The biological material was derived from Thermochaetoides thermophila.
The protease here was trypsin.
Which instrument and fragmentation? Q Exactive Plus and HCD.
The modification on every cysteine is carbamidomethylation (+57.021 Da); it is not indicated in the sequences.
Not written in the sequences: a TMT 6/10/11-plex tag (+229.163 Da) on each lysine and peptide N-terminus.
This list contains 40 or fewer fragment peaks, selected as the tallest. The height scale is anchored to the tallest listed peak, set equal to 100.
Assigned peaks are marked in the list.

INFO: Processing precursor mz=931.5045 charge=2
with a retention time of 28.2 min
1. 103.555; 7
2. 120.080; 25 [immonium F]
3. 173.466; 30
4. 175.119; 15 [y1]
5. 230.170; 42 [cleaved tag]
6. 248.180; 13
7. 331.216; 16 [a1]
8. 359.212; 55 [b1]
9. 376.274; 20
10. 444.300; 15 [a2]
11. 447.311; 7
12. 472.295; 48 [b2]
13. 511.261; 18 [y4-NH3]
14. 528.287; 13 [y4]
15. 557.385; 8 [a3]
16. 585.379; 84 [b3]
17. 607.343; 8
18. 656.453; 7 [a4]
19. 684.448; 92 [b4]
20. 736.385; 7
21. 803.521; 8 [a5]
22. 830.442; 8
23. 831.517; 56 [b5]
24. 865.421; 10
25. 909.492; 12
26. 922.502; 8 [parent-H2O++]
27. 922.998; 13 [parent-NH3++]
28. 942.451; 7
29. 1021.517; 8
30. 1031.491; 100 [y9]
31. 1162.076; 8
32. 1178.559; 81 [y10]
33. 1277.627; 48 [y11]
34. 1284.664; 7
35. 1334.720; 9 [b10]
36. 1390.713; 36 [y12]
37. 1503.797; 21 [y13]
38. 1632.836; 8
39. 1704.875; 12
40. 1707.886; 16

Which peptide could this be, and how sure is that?
EILVFPSSMTPQQR
ID confidence: almost certain, 99%